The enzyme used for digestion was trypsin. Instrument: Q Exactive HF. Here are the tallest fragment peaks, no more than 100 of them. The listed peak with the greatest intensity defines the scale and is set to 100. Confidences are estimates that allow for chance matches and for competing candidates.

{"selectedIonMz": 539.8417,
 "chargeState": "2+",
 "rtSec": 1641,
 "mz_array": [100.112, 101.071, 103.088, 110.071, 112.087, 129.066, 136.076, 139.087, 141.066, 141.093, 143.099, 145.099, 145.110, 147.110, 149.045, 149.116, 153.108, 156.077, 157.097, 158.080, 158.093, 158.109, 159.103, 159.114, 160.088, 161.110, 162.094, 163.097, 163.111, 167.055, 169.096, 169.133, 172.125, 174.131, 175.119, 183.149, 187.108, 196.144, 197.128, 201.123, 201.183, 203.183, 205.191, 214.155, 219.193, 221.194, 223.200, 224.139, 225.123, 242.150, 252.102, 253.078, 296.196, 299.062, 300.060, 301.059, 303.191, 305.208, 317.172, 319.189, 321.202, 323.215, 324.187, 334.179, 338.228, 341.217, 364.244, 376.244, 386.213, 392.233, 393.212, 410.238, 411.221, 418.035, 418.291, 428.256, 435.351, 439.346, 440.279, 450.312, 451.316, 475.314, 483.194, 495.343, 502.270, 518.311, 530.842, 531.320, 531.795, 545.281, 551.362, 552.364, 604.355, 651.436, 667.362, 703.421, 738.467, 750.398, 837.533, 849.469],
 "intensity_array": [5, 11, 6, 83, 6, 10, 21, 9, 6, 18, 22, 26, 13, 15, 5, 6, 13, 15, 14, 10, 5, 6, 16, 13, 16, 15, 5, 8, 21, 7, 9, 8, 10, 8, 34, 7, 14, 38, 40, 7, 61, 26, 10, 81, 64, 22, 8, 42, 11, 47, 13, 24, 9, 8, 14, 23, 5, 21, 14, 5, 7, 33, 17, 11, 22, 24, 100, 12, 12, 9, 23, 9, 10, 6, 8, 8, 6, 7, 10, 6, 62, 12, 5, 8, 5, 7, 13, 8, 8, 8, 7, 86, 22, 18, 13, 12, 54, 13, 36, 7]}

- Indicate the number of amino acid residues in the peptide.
  Residues: 7.

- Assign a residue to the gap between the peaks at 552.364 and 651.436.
  The interval measures 99.072 and matches valine (V), residue mass 99.068.

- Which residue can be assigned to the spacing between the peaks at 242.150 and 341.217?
  The gap amounts to 99.067; the matching residue is valine (V) at residue mass 99.068.

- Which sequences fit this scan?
  QLVSVTK[iTRAQ8plex] (near certain)

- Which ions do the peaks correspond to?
  101.071 a1 | 214.155 a2 | 224.139 b2-H2O | 225.123 b2-NH3 | 242.150 b2 | 324.187 b3-NH3 | 341.217 b3 | 410.238 b4-H2O | 411.221 b4-NH3 | 451.316 y1 | 530.842 precursor-H2O^2+ | 552.364 y2 | 651.436 y3 | 738.467 y4 | 837.533 y5

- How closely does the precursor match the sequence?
  Against the calculated m/z of 539.8423, the error is -1.1 ppm.

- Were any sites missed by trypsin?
  None were missed.

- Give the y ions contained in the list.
  y1, y2, y3, y4 and y5.